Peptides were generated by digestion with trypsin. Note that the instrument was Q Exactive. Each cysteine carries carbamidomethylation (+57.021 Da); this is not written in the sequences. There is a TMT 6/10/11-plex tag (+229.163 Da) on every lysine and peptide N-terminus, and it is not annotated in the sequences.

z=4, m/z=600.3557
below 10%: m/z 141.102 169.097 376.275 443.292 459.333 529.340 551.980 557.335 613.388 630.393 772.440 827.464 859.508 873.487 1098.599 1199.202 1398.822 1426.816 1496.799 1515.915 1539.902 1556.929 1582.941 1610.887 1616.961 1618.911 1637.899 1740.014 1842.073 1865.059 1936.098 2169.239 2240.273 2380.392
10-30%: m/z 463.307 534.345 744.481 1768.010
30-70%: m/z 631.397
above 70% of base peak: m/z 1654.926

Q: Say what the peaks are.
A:
- 141.10: internal PA-CO
- 169.10: internal PA
- 376.28: y1
- 443.29: b2
- 463.31: y2
- 529.34: a3
- 534.35: y3
- 557.34: b3
- 613.39: y4-H2O
- 631.40: y4
- 744.48: y5
- 859.51: y6
- 1398.82: a9
- 1426.82: b9
- 1515.92: y10
- 1539.90: b10
- 1616.96: y11
- 1637.90: b11-NH3
- 1654.93: b11
- 1740.01: a12
- 1768.01: b12
- 1842.07: y13
- 1865.06: b13
- 1936.10: b14

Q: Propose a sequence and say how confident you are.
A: GRNPQTGKEIDIPASK (almost certain, 99%)

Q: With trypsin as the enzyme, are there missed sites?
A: 2 found, after R2 and K8.

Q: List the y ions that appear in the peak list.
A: y1, y2, y3, y4, y5, y6, y10, y11 and y13.